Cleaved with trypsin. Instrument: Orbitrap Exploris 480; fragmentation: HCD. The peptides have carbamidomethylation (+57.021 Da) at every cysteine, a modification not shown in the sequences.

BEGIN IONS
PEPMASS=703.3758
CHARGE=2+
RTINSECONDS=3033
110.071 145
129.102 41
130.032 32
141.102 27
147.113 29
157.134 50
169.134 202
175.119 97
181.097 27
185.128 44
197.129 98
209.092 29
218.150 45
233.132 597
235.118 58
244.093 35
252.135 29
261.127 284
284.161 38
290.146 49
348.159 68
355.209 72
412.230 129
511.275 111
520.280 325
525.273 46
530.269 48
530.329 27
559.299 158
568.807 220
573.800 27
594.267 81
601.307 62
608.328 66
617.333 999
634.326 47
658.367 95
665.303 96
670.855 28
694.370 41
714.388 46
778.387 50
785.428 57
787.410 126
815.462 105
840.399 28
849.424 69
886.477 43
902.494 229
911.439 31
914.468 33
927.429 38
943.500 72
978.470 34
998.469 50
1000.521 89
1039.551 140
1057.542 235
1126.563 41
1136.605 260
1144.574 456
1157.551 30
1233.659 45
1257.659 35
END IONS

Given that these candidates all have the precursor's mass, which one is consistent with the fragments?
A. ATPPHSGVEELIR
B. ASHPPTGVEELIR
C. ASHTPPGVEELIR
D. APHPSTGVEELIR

A.

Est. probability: 0.99
Fragment matches: 175.119 is y1; 530.329 is y4; 815.462 is y7; 902.494 is y8; 1039.551 is y9; 520.280 is y9^2+; 1136.605 is y10; 568.807 is y10^2+; 1233.659 is y11; 617.333 is y11^2+; 511.275 is y9-H2O^2+; 608.328 is y11-H2O^2+; 252.135 is b3-H2O; 694.370 is prec-H2O^2+; 235.118 is internal-PH; 110.071 is immonium H
Likely interfering peptide: M(ox)LSGGGVEVFGHAK (2+, m/z 702.85): 147.113 is y1; 218.150 is y2; 261.127 is b2; 348.159 is b3; 355.209 is y3; 412.230 is y4; 559.299 is y5; 658.367 is y6; 787.410 is y7; 886.477 is y8; 943.500 is y9; 1000.521 is y10; 1057.542 is y11; 1144.574 is y12; 1257.659 is y13